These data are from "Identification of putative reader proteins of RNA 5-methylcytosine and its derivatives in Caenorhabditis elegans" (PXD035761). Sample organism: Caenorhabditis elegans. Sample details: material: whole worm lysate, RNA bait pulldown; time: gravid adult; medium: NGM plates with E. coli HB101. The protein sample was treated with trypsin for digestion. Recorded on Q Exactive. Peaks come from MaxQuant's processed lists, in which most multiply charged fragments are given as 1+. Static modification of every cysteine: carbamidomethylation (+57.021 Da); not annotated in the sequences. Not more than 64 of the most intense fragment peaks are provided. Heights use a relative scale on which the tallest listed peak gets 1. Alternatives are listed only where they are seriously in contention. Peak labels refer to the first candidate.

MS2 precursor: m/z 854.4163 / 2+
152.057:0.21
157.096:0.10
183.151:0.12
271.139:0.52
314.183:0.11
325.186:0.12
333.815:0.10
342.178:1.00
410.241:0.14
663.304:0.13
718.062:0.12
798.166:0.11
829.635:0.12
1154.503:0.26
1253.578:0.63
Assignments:
342.178  b4
1253.578  y11
271.139  b3
1154.503  y10
314.183  a4
157.096  b2
Candidate peptides:
- GVNAIVFMVDAADEEK, probability 0.90
Mods: none; Theoretical neutral mass: 1706.8185 Da; Species: Caenorhabditis elegans; Residues the ladder does not order: G1-V2, F7-K16